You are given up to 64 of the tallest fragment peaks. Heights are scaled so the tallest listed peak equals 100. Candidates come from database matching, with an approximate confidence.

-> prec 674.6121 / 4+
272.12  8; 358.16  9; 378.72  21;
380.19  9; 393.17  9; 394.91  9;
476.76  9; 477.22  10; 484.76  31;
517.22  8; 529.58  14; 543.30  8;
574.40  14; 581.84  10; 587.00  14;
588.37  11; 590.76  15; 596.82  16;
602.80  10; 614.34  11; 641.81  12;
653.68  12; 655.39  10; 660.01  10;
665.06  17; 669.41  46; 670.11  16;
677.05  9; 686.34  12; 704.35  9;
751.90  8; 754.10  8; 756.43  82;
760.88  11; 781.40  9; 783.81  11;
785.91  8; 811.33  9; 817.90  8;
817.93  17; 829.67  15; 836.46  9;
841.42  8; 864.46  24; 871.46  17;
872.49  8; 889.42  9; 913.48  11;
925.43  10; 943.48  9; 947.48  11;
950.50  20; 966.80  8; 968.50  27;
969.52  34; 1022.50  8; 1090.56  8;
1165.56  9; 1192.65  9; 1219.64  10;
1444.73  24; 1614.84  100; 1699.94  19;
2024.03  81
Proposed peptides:
  SLVHLHFPTWPELGLPDSPGNLLR 0.90
Formula: C126H191N33O33
Theoretical neutral mass: 2694.4282 Da
Precursor mass error: -3.3 ppm
Share of listed intensity explained: 39%
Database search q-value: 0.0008
From protein: Tyrosine-protein phosphatase non-receptor type 23 (Ptpn23, Q6PB44)
Order not shown by the fragments: S1-E12, L13-G14, P19-R24
Fragment ions:
m/z 669.41: y6
m/z 756.43: y7
m/z 378.72: y7 2+
m/z 871.46: y8
m/z 968.50: y9
m/z 484.76: y9 2+
m/z 1444.73: b12
m/z 1614.84: b14
m/z 864.46: b15 2+
m/z 950.50: y9-H2O
m/z 670.11: parent-H2O 4+

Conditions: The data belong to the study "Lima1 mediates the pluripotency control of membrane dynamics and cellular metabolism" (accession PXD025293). The sample material stems from Mus musculus. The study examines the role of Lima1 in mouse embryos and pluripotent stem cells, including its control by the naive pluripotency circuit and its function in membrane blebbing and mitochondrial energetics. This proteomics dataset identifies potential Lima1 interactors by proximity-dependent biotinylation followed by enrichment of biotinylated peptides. Proximity-biotinylated lysates (1 mg) digested with LysC/trypsin; biotinylated peptides enriched with anti-biotin antibody beads; C18 Stage tips; nanoElute C18 90 min gradient; timsTOF Pro positive mode PASEF. The sample: treatment: proximity-dependent biotinylation of Lima1 interactors; extract: anti-biotin antibody enrichment of biotinylated peptides. Protease used: trypsin. Instrument for these spectra: timsTOF Pro. Fragment peaks have been charge-reduced to 1+ wherever their charge could be determined.